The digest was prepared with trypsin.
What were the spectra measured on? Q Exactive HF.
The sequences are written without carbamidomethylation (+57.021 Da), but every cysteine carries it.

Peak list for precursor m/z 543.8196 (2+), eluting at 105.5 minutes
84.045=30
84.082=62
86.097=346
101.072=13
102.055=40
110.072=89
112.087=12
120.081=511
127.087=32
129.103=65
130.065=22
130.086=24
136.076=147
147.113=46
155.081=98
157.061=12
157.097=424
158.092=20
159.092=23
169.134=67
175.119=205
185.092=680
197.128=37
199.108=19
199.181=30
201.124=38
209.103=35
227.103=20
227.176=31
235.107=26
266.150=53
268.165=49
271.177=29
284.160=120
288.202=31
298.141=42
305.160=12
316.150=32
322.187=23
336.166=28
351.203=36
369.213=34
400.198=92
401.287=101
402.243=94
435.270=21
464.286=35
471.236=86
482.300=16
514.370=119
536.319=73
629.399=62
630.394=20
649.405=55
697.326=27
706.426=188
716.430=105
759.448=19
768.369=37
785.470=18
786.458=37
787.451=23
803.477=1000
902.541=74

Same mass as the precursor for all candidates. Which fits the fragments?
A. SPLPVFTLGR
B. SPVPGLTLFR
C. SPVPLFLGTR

Option B. Tally of matched b and y ions: 3 for A, 11 for B and 7 for C.

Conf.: 99%
Peak identities: {"immonium L/I": 86.097, "immonium R-NH3": 112.087, "immonium F": 120.081, "PG-CO internal": 127.087, "PG internal": 155.081, "a2": 157.097, "y1-NH3": 158.092, "PV-CO internal": 169.134, "y1": 175.119, "b2": 185.092, "PV internal": 197.128, "b3-H2O": 266.150, "PGL internal": 268.165, "b3": 284.160, "y2-NH3": 305.160, "y2": 322.187, "PVPG internal": 351.203, "PGLT internal": 369.213, "y7(2+)": 402.243, "y3": 435.270, "PVPGL internal": 464.286, "PGLTL internal": 482.300, "y4": 536.319, "y5": 649.405, "y6": 706.426, "y7-H2O": 785.470, "y7-NH3": 786.458, "y7": 803.477, "y8": 902.541}